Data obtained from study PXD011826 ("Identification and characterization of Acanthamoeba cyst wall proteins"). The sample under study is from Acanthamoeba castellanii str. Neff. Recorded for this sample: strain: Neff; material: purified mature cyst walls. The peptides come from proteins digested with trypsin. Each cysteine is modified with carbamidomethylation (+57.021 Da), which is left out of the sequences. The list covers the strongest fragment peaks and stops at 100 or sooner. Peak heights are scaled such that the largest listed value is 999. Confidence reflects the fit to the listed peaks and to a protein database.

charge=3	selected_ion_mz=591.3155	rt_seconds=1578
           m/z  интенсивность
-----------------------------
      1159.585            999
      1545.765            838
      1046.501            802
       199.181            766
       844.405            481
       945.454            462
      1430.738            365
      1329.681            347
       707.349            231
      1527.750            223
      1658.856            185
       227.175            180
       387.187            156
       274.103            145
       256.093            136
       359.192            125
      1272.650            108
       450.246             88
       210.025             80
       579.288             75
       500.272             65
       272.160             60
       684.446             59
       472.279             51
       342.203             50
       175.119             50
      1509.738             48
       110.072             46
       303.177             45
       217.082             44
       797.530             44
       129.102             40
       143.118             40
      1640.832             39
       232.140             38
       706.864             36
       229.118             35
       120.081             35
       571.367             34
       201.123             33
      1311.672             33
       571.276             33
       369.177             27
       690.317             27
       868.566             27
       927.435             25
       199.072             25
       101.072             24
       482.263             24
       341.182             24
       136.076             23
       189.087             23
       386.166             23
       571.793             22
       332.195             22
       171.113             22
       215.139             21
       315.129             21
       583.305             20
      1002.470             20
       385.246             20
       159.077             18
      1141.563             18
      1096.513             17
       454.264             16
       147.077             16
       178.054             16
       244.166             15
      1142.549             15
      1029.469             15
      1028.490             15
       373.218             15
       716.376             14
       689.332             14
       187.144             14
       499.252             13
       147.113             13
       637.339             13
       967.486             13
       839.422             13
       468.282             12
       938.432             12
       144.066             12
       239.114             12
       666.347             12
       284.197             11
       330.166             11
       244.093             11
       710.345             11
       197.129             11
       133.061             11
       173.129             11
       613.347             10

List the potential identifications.
IIDTGILTTHQEFAGR
Conf.: 0.99

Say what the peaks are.
101.072 (Imm-Q); 110.072 (Imm-H); 120.081 (Imm-F); 143.118 (int GI-CO); 159.077 (int TG); 171.113 (int GI); 175.119 (y1); 187.144 (int LT-CO); 189.087 (int DT-CO); 197.129 (int LT-H2O); 199.072 (int DT-H2O); 199.181 (a2); 201.123 (int ID-CO); 215.139 (int LT); 217.082 (int DT); 227.175 (b2); 229.118 (int ID); 232.140 (y2); 239.114 (int TH); 256.093 (int DTG-H2O); 272.160 (int TGI); 274.103 (int DTG); 284.197 (int GIL); 303.177 (y3); 330.166 (int IDT); 342.203 (b3); 385.246 (int TGIL); 387.187 (int IDTG); 450.246 (y4); 472.279 (a5); 482.263 (b5-H2O); 500.272 (b5); 579.288 (y5); 689.332 (y6-H2O); 690.317 (y6-NH3); 706.864 (y13-H2O(2+)); 707.349 (y6); 844.405 (y7); 927.435 (y8-H2O); 945.454 (y8); 1028.490 (y9-H2O); 1029.469 (y9-NH3); 1046.501 (y9); 1142.549 (y10-NH3); 1159.585 (y10); 1311.672 (y12-H2O); 1329.681 (y12); 1430.738 (y13); 1527.750 (y14-H2O); 1545.765 (y14); 1640.832 (y15-H2O); 1658.856 (y15)

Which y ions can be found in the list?
y1, y2, y3, y4, y5, y6, y7, y8, y9, y10, y12, y13, y14 and y15.

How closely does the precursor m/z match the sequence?
Theoretical m/z 591.3161; mass error -1.0 ppm.

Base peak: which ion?
The ion observed at m/z 1159.585 is y10. It represents the last 10 residues (LTTHQEFAGR), charge 1+.